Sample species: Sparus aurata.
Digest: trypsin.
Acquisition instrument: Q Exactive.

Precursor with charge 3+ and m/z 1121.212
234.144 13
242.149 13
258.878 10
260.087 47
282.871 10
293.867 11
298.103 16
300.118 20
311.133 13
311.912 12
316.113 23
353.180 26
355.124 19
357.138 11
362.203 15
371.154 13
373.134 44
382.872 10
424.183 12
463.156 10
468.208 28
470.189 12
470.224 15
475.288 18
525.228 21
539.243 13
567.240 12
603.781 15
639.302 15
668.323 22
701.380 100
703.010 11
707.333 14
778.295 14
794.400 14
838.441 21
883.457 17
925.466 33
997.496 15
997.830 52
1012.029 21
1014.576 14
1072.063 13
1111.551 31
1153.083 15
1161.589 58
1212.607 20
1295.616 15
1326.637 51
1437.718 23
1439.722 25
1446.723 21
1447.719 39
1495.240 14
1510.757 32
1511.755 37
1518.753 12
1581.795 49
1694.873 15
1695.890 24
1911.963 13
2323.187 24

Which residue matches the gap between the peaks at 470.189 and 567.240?
The residue mass of proline (P) is 97.053, which matches the gap of 97.051.

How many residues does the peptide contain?
Number of residues: 33.

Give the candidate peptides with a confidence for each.
  (ac)-ASDGPPGTDSLPSDLGSAIAALNTWSHPELQSK (0.99)

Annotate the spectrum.
y2	234.144
y3	362.203
y4	475.288
y6	701.380
y7	838.441
y8	925.466
y9	1111.551
y10	1212.607
y11	1326.637
y12	1439.722
y13	1510.757
y14	1581.795
y15	1694.873
y16++	883.457
y19++	1012.029
y22++	1161.589
y28++	1446.723
y29++	1495.240
b3	316.113
b4	373.134
b5	470.189
b6	567.240
y22-NH3++	1153.083
y28-H2O++	1437.718
b3-H2O	298.103
b4-H2O	355.124
a6	539.243
internal LQ	242.149
internal SDG	260.087
internal PSD	300.118
internal PPGT	353.180
internal SDGP	357.138
internal PGTD	371.154
internal PPGTD	468.208
internal PSDLG	470.224
y13 isotope	1511.755
y15 isotope	1695.890

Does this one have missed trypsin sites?
No site was missed.